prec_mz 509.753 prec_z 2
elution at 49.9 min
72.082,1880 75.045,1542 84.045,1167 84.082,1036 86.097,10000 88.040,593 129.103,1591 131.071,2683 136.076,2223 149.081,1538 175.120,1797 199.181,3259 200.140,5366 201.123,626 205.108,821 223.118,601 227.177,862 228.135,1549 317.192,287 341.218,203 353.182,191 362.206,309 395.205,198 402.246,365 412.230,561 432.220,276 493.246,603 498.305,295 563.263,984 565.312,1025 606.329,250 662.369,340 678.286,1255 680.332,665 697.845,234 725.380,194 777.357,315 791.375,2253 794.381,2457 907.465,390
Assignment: NIIDMAADR, secure, 99%
PTMs: none
Explained intensity: 54%
Bond coverage: 5 of 8
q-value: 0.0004
Species: Plasmodium falciparum
Order taken from the database: N1-I2, A6-D8
Fragment assignments: y1 at 175.120, y4 at 432.220, y5 at 563.263, y6 at 678.286, y7 at 791.375, b2 at 228.135, b3 at 341.218, a2 at 200.140, int. II-CO at 199.181, int. II at 227.177, Imm-L/I at 86.097, Imm-D at 88.040

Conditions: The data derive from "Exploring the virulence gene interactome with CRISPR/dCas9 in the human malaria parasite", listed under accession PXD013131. Organism: Plasmodium falciparum 3D7. Recorded for this sample: strain: 3D7. The proteins underwent trypsin digestion. Fragmentation by HCD; spectra measured on Q Exactive HF-X.